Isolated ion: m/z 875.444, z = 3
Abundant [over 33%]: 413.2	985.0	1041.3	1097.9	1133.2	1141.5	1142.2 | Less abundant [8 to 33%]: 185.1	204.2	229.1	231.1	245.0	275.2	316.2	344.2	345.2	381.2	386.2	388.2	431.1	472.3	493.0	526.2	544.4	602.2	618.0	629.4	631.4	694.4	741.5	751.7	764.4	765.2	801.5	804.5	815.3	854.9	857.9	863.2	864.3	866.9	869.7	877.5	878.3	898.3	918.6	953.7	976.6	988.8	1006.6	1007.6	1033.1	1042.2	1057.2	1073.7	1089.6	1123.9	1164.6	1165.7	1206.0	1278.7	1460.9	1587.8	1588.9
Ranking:
1. DDLSLLNEHPVINGTEINFDIAGK (near certain)
Modified residues: none | Formula: C115H182N30O40 | Calculated monoisotopic mass: 2623.3130 Da | Share of listed intensity explained: 60% | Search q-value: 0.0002 | Precursor neutral mass: 2623.310 Da
Fragment assignments:
- y2+, 204.2
- b2+, 231.1
- y3+, 275.2
- a3+, 316.2
- b3+, 344.2
- y4+, 388.2
- b4-H2O+, 413.2
- b4+, 431.1
- b5-H2O+, 526.2
- b5+, 544.4
- y19+++, 694.4
- y7+, 764.4
- y7+ 13C, 765.2
- y16++, 863.2
- precursor-H2O+++, 869.7
- y8+, 877.5
- y8+ 13C, 878.3
- y17-H2O++, 918.6
- y18++, 985.0
- y9+, 1006.6
- y19++, 1041.3
- y10-H2O+, 1089.6
- y20++, 1097.9
- y21++, 1141.5
- y11+, 1164.6
- y11+ 13C, 1165.7
- y12+, 1278.7
- b13+, 1460.9
- y15+, 1587.8
- y15+ 13C, 1588.9

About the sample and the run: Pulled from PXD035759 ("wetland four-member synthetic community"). enzyme=trypsin. MS instrument: LTQ Orbitrap Elite | fragmentation: HCD. Fragment m/z values are accurate only to about 0.5.